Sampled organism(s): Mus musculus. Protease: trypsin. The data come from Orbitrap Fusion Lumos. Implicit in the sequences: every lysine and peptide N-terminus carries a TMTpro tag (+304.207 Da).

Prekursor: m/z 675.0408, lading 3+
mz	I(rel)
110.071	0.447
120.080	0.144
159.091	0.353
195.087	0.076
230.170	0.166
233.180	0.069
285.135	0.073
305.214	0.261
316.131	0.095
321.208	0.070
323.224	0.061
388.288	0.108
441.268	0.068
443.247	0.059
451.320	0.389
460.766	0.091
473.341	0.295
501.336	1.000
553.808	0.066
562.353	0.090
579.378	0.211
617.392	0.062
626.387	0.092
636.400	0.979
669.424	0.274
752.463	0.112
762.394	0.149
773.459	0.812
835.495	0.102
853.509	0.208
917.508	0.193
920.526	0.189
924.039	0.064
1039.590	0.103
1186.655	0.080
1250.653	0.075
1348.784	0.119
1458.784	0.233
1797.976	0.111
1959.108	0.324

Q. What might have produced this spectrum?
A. PVPAM(+15.99)TWFHGQK
Assignment confidence: almost certain
Could also be: -

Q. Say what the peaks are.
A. b2 at 501.34, y3 at 636.40, y4 at 773.46, imm(H) at 110.07, y1 at 451.32, imm(W) at 159.09, a2 at 473.34, b4 at 669.42, cleaved tag at 305.21, y10-CH4SO at 1458.78, y2 at 579.38, b6-CH4SO at 853.51, b6 at 917.51, y5 at 920.53, imm(F) at 120.08, b5-CH4SO at 752.46, b7-CH4SO at 1039.59, int. PAM(+15.99) at 316.13, y5²⁺ at 460.77, y2-NH3 at 562.35, b8-CH4SO at 1186.66, int. HG at 195.09, b8 at 1250.65, int. FH at 285.14, y6²⁺ at 553.81

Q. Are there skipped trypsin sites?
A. No site was missed.

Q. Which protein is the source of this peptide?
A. Titin (Ttn, A2ASS6), residues 32445 to 32456.

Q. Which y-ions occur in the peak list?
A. y1, y2, y3, y4, y5 and y6.